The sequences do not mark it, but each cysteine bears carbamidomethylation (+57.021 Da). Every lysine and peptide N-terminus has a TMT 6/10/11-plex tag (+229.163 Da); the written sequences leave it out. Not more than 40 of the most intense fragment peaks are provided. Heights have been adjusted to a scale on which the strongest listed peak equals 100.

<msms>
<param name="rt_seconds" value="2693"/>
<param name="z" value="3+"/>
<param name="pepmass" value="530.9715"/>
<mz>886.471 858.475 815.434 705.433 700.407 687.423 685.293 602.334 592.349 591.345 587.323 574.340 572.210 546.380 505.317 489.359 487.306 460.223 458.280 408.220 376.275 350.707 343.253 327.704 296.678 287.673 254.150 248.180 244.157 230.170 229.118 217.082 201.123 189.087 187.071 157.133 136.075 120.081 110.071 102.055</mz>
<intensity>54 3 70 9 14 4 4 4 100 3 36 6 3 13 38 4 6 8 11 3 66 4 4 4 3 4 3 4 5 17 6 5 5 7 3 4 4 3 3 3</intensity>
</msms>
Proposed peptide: LDELDALSEK
Est. probability: 0.99
Modifications: only the fixed ones
Theoretical neutral mass: 1589.8918 Da
Error: +0.5 ppm
Matched intensity: 87%
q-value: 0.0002
Measured neutral mass: 1589.893 Da
Residues whose order the peaks leave open: none
Marked peaks: [(102.055, "imm(E)"), (187.071, "internal DA"), (189.087, "internal SE-CO"), (201.123, "internal LS"), (217.082, "internal SE"), (229.118, "internal LD"), (230.170, "whole tag"), (244.157, "y2-H2O²⁺"), (287.673, "y3-H2O²⁺"), (296.678, "y3²⁺"), (343.253, "b1"), (376.275, "y1"), (458.280, "b2"), (487.306, "y2-H2O"), (505.317, "y2"), (574.340, "y3-H2O"), (587.323, "b3"), (592.349, "y3"), (687.423, "y4-H2O"), (700.407, "b4"), (705.433, "y4"), (815.434, "b5"), (858.475, "a6"), (886.471, "b6")]

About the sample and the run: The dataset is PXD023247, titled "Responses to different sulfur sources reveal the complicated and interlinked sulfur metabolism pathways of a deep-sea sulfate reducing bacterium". The sample under study is from Oceanidesulfovibrio marinus. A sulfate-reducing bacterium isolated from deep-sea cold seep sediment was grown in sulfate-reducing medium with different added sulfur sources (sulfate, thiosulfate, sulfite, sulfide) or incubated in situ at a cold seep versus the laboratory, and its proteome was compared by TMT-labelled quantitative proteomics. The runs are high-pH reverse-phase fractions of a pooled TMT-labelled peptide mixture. Enzyme used for proteolysis: trypsin. The fragmentation method was HCD, and the measurements were made on Q Exactive Plus.